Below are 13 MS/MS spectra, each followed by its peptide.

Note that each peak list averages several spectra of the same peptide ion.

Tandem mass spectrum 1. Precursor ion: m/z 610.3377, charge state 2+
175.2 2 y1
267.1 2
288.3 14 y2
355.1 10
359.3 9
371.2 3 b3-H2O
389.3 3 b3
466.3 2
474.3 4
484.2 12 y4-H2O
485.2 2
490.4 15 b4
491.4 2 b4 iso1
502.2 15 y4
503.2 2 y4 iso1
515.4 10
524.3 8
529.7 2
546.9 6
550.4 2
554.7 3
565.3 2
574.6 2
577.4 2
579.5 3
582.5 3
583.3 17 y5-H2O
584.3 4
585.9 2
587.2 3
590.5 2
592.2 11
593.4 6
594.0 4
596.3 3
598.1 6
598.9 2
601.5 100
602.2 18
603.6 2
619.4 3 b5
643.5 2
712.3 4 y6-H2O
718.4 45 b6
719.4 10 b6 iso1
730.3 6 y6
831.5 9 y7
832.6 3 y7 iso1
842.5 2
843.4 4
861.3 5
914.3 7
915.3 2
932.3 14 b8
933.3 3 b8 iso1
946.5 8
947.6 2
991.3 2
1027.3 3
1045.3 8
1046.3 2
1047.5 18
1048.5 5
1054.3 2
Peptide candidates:
* QLFTEVDVIR (almost certain)

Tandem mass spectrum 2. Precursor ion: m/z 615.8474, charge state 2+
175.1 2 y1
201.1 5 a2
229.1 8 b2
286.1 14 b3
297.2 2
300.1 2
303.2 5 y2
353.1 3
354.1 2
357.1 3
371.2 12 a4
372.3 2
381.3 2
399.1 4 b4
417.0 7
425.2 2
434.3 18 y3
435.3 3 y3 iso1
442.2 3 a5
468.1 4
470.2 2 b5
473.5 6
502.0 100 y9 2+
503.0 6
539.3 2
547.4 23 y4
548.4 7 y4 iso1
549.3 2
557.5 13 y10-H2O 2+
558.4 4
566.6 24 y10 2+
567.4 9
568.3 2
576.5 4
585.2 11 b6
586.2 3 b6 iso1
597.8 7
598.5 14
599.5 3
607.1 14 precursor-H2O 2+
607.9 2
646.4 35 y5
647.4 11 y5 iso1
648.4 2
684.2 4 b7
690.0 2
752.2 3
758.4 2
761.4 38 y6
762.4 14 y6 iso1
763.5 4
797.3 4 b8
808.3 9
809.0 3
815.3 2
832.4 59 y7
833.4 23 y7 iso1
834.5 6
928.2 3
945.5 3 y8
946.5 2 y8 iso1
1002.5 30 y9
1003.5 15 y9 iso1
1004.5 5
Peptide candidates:
* VEGLADVIMKR (almost certain)

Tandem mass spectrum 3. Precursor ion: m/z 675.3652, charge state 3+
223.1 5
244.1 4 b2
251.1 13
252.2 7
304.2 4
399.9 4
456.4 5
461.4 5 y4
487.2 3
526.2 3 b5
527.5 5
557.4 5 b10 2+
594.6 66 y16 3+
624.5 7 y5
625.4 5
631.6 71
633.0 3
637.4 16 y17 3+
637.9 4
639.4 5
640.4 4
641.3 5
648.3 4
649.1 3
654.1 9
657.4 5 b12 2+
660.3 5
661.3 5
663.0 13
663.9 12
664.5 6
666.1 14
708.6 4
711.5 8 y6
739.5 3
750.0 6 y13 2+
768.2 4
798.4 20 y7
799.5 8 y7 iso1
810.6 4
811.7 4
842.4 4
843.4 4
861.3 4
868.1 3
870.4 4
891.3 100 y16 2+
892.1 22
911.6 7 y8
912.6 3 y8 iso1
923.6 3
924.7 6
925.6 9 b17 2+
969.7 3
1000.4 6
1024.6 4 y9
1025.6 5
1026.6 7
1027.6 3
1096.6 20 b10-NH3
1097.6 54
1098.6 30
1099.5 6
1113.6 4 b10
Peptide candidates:
* DQPGKFDIVLISSYTGKR (almost certain)

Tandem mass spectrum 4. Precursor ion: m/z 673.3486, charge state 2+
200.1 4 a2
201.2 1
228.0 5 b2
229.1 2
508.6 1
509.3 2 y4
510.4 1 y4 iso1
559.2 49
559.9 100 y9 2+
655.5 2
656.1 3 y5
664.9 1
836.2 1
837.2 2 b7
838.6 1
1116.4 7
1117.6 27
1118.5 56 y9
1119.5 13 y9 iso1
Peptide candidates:
* NIPHEVFAYQK (highly likely)

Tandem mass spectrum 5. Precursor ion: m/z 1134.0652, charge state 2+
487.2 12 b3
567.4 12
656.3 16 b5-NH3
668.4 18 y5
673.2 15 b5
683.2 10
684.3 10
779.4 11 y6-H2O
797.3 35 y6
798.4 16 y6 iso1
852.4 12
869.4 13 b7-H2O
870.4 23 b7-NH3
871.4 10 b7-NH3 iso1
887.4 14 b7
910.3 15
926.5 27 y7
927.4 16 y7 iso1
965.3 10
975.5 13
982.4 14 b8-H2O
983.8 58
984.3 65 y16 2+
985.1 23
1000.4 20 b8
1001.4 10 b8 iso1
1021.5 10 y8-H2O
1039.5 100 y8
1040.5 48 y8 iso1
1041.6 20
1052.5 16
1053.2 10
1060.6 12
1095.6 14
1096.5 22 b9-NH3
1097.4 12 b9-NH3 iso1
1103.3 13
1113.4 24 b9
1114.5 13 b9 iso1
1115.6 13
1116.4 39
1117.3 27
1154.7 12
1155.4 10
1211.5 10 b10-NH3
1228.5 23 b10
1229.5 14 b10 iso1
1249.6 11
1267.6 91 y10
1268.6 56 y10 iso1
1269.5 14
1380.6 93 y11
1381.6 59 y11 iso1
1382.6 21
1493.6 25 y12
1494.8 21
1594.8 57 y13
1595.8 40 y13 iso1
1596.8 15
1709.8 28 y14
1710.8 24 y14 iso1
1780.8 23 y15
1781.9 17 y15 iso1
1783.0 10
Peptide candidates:
* WNWADTLLLDLEETYKEK (almost certain)

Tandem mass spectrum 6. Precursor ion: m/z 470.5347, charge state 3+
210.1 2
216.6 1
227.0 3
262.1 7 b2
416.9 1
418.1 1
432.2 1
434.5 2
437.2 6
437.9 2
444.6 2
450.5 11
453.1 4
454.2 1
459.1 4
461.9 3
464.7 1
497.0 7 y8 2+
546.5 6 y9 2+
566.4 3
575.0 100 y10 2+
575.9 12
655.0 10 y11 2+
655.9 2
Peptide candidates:
* TC(+57.02)GVC(+57.02)GNNDREK (almost certain)

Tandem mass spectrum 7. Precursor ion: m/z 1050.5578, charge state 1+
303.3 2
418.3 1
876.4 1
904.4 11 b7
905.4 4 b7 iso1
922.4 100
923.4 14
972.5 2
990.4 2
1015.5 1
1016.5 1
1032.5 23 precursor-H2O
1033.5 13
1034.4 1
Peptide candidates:
* YVIQEDRK (highly likely)

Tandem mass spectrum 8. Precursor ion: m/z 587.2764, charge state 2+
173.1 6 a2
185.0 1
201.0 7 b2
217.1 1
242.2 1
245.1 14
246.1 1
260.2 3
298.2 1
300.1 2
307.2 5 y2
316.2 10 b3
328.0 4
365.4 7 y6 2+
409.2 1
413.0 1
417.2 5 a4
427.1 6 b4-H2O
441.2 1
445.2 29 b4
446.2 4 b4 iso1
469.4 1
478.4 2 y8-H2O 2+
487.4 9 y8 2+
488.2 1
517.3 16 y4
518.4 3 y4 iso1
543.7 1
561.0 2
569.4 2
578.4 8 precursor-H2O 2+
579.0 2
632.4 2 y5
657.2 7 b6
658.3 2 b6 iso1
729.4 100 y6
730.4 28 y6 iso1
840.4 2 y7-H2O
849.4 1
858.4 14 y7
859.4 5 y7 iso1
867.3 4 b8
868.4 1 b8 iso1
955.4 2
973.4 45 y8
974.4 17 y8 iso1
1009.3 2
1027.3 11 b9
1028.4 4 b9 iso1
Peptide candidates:
* SLDEPDPLC(+57.02)K (almost certain)

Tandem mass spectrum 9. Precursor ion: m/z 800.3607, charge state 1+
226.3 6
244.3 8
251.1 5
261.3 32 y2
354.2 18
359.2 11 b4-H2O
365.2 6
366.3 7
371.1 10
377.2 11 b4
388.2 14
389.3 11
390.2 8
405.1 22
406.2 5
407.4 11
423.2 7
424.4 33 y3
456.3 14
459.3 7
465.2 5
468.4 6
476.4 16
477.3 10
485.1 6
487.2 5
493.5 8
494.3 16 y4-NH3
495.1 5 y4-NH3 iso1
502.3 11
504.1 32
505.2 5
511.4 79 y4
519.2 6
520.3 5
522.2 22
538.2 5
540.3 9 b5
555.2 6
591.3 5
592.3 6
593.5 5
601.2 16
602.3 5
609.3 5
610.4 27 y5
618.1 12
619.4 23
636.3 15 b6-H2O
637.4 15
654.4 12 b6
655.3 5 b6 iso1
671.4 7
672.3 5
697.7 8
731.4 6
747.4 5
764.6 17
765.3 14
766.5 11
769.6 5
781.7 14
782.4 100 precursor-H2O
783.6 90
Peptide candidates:
* CSVSYNK (almost certain)

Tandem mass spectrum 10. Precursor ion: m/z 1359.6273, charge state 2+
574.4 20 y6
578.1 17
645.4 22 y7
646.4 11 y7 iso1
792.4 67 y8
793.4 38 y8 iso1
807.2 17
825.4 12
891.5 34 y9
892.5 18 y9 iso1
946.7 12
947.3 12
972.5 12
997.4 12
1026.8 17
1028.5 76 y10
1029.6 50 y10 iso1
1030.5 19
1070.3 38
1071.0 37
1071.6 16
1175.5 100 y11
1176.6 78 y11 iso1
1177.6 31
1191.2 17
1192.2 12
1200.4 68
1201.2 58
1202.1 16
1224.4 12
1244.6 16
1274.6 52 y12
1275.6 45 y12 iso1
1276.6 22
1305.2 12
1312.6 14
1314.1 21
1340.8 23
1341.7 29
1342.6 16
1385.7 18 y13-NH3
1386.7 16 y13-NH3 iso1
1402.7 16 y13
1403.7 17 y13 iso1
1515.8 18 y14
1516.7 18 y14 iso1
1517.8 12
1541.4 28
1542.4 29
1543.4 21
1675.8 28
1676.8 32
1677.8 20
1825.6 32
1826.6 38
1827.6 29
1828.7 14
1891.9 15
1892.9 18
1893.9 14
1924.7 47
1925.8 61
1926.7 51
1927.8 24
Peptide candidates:
* RCSSPYSCSECLQVFHVFAGEALGK (highly likely)

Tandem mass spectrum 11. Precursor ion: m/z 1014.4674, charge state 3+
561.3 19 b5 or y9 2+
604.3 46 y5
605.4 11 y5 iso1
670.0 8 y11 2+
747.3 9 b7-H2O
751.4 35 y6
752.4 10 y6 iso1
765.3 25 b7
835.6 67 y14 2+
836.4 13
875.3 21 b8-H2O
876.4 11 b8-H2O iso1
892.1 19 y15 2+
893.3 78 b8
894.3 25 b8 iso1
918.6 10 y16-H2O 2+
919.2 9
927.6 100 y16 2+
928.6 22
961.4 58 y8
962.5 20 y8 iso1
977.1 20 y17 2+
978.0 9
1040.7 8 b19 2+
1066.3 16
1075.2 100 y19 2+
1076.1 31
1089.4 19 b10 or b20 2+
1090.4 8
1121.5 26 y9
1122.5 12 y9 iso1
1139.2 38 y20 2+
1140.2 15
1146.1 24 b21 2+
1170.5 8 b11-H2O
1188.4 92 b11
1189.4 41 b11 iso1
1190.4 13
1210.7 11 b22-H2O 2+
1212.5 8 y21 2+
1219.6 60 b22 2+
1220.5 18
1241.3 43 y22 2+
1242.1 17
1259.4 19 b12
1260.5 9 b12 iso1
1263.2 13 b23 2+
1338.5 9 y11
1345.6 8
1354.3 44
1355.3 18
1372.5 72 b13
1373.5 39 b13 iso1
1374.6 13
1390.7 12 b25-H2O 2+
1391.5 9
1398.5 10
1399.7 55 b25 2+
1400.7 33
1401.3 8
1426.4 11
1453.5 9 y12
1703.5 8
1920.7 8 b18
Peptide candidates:
* TAC(+57.02)DLGFQPVVAISEDGC(+57.02)C(+57.02)PIFSC(+57.02)IPK (almost certain)

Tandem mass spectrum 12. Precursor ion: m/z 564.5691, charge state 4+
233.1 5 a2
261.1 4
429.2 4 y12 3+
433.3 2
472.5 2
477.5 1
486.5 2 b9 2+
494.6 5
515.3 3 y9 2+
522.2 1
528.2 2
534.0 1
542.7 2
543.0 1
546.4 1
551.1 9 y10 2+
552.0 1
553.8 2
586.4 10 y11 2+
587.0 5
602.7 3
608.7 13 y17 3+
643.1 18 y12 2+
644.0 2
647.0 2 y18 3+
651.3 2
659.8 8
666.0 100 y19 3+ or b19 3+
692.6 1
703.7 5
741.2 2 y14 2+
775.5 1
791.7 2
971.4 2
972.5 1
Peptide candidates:
* FLGDIKTPVLAAFLHGISNNK (almost certain)

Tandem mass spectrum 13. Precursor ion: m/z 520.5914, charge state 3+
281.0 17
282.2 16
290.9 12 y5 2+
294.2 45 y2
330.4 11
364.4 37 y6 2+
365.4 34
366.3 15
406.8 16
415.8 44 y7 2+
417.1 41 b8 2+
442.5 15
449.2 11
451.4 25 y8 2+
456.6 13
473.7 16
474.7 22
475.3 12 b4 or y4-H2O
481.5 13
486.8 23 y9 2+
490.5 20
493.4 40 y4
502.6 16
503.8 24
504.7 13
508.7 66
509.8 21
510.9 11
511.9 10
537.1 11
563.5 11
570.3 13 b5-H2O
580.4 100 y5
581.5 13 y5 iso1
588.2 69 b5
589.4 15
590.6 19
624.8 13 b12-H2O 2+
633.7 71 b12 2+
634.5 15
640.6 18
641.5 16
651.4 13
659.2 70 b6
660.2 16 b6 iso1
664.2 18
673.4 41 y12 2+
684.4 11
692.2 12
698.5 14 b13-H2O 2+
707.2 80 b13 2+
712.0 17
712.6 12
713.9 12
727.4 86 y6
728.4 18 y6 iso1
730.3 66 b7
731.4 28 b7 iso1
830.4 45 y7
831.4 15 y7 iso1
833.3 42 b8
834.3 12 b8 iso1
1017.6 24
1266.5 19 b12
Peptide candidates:
* LTEMIAACFSQAFK (almost certain)

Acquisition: Sampled organism(s): Gallus gallus. Fragmentation by CID. MS2 resolution: low (0.5 m/z tolerance).